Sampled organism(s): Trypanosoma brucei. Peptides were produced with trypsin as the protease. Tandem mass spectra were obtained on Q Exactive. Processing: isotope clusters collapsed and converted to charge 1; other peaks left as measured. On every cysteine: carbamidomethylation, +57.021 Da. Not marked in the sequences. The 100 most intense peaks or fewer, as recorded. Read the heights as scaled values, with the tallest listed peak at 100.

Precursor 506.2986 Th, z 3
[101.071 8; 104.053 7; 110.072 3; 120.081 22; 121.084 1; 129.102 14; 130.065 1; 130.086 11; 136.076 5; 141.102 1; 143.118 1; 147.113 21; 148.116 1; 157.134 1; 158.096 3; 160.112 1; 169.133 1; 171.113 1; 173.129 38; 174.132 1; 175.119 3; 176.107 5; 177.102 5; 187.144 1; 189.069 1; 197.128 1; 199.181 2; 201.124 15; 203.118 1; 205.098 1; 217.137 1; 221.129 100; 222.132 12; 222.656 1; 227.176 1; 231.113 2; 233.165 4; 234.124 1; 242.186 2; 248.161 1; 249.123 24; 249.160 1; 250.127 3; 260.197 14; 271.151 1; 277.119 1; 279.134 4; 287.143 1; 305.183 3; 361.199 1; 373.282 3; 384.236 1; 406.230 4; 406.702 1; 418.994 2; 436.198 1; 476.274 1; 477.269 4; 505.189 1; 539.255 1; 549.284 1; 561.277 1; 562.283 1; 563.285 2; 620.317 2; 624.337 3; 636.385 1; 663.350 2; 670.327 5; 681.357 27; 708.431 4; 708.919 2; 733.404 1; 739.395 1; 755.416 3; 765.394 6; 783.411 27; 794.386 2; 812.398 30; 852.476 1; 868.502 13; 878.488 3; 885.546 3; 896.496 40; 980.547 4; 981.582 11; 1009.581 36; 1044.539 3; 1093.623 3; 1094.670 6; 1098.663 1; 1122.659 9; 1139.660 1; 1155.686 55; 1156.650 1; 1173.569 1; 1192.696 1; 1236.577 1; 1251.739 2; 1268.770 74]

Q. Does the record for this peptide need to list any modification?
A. None.

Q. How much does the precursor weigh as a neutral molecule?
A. The expression (m/z − 1.00728) × 3 evaluates to 1515.874 Da.

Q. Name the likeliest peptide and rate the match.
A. {"TFIGGRPSNTLLIK": "99%"}

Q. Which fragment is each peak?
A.
- F immonium, 120.081
- F immonium iso1, 121.084
- y_1-H2O, 129.102
- y_1-NH3, 130.086
- internal IG-CO, 143.118
- y_1, 147.113
- y_1 iso1, 148.116
- internal IG, 171.113
- y_3^2, 187.144
- internal LL-CO, 199.181
- a_2, 221.129
- a_2 iso1, 222.132
- internal LL, 227.176
- b_2-H2O, 231.113
- y_2-H2O, 242.186
- b_2, 249.123
- b_2 iso1, 250.127
- y_2, 260.197
- internal GGR, 271.151
- y_3, 373.282
- internal IGGR, 384.236
- y_8, 885.546
- y_10, 1098.663
- y_11, 1155.686
- y_12-NH3, 1251.739
- y_12, 1268.770

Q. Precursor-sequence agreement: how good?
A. A theoretical m/z of 506.2997 puts the error at -2.2 ppm.

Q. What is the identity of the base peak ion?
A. For m/z 221.129, the assignment is a_2: the first 2 residues (TF), charge 1+, minus CO.

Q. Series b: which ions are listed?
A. b2.